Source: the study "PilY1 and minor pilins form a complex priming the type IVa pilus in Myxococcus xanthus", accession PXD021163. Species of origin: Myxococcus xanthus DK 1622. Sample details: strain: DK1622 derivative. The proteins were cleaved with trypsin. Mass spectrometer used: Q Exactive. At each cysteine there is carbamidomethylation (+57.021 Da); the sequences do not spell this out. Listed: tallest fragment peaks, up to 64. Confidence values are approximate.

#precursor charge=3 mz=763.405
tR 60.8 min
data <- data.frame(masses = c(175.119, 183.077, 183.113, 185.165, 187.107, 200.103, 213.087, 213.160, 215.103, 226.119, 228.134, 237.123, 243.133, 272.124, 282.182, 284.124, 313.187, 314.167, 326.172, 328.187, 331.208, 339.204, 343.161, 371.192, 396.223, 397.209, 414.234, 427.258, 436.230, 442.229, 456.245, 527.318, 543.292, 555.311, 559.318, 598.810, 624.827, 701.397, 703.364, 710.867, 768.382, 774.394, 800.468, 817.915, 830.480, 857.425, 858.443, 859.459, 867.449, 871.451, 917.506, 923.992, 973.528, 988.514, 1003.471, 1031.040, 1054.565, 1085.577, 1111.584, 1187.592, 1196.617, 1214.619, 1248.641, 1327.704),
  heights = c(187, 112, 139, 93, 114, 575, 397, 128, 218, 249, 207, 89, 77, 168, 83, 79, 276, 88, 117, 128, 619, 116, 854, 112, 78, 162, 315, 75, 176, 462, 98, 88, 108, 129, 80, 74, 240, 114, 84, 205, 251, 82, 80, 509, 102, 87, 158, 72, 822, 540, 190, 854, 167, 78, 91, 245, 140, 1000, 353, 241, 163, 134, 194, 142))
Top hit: AGVDVIVVDTAHGHSTAVLDGVR, confident
Calculated mass: 2287.1921 Da; Share of listed intensity explained: 58%; Bond coverage: 15 of 22; From protein: Inosine-5'-monophosphate dehydrogenase (guaB, Q1D5W4); Protein positions: 238-260; Species: Myxococcus xanthus; Observed mass: 2287.193 Da
Marked peaks: 175.119 y1, 185.165 internal VI-CO, 187.107 internal VD-CO, 213.160 internal VI, 215.103 internal VD, 228.134 b3, 272.124 internal GVD, 328.187 internal DVI, 331.208 y3, 343.161 b4, 371.192 internal GVDV, 414.234 a5, 427.258 internal VDVI, 442.229 b5, 527.318 a6, 555.311 b6, 559.318 y5, 624.827 y12^2, 710.867 y14^2, 768.382 y15^2, 817.915 y16^2, 830.480 y8, 858.443 y17-H2O^2, 867.449 y17^2, 917.506 y9, 923.992 y18^2, 973.528 y19^2, 1031.040 y20^2, 1054.565 y10, 1111.584 y11, 1248.641 y12
Looks chimeric with: LATGVGDEGGYAPDLPANEEALK/3 at m/z 763.04, with 703.364 y6, 774.394 y7, 871.451 y8, 1196.617 y11